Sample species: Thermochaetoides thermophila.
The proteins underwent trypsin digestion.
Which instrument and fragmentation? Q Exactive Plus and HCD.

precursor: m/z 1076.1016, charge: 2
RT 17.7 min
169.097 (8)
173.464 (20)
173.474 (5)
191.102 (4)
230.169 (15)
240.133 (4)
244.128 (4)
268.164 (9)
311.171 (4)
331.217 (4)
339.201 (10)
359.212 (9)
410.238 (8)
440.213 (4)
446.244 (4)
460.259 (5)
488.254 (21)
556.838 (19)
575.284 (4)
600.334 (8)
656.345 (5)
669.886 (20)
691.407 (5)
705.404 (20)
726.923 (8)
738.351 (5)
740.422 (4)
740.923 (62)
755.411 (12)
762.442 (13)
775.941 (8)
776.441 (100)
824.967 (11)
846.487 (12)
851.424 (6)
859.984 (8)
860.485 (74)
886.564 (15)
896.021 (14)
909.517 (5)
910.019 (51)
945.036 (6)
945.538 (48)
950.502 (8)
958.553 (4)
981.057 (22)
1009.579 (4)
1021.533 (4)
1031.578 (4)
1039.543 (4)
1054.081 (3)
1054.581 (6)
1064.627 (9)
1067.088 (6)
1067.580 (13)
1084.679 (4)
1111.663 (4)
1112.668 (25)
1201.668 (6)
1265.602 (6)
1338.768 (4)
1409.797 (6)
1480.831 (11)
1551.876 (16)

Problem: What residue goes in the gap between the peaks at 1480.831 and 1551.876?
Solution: The spacing comes out at 71.045. That corresponds to alanine (A), residue mass 71.037.

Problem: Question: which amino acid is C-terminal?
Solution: A, that is, alanine.

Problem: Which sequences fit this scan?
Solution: {"[TMT6plex]-EEPAVK[TMT6plex]PEAAAPAVAATA": 0.99}

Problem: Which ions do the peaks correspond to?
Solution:
- 169.097: int. PA
- 191.102: y_2
- 230.169: whole tag
- 240.133: int. AAP
- 244.128: y_3-H2O
- 268.164: int. PAV
- 311.171: int. AAAP
- 331.217: a_1
- 339.201: int. APAV
- 359.212: b_1
- 410.238: int. PAVAA
- 440.213: int. PEAAA
- 460.259: a_2
- 488.254: b_2
- 600.334: y_7
- 656.345: b_4
- 705.404: b_9++
- 740.923: b_10++
- 755.411: b_5
- 776.441: b_11++
- 824.967: b_12++
- 860.485: b_13++
- 910.019: b_14++
- 945.538: b_15++
- 981.057: b_16++
- 1021.533: y_12-H2O
- 1031.578: b_17++
- 1039.543: y_12
- 1084.679: a_6
- 1112.668: b_6
- 1338.768: b_8
- 1409.797: b_9
- 1480.831: b_10
- 1551.876: b_11
Probably mixed in: [TMT6plex]-TDEYLVAEDGTPVK[TMT6plex]R, charge 2, m/z 1076.09; its peaks: b_2 446.244, b_3 575.284, b_4 738.351, y_6 886.564, b_6 950.502, y_9 1201.668, b_9 1265.602